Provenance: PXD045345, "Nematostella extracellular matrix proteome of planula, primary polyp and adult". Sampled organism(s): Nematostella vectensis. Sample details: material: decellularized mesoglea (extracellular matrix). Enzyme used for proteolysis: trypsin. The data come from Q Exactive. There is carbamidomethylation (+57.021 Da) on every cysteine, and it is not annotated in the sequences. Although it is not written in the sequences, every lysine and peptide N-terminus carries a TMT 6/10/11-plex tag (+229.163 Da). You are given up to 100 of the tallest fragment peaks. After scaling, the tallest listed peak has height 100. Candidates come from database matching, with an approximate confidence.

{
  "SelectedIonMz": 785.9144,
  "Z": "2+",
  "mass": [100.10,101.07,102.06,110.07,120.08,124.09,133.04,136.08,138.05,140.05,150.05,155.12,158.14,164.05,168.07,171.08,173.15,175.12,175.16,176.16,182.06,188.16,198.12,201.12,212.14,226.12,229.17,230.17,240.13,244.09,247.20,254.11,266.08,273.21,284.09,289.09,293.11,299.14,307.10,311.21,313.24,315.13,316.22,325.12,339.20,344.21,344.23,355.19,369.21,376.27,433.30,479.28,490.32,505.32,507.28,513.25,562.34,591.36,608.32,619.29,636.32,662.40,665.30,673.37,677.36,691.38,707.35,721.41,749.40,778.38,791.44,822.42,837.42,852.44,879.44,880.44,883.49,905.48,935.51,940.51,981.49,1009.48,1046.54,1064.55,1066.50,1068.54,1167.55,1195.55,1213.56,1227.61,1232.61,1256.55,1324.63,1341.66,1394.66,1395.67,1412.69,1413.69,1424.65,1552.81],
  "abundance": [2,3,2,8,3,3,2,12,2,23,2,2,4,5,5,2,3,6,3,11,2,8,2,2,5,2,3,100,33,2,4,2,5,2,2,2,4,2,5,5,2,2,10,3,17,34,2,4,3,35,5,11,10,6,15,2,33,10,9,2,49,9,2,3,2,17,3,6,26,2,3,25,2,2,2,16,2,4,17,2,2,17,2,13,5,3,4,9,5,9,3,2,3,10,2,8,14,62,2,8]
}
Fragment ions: immonium E (102.06); immonium Y (136.08); cleaved tag (230.17); internal-YE (293.11); a1 (316.22); b1 (344.21); y1 (376.27); a2 (479.28); y2 (505.32); b2 (507.28); y3 (562.34); a3 (608.32); b3-NH3 (619.29); b3 (636.32); y4-H2O (673.37); y4 (691.38); a4 (721.41); b4 (749.40); y5 (822.42); a5 (852.44); b5 (880.44); y6 (935.51); a6 (981.49); b6 (1009.48); y7-H2O (1046.54); y7 (1064.55); b7 (1066.50); a8 (1167.55); b8 (1195.55); y8 (1227.61)
Possible identities:
1) NYEIMEGEK (prob. 0.99)
Chemical formula: C63[13C]8H113N13[15N]2O22S | Monoisotopic mass: 1569.8114 Da | Error: +1.8 ppm | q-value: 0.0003 | Neutral mass: 1569.814 Da | Residues the ladder does not order: none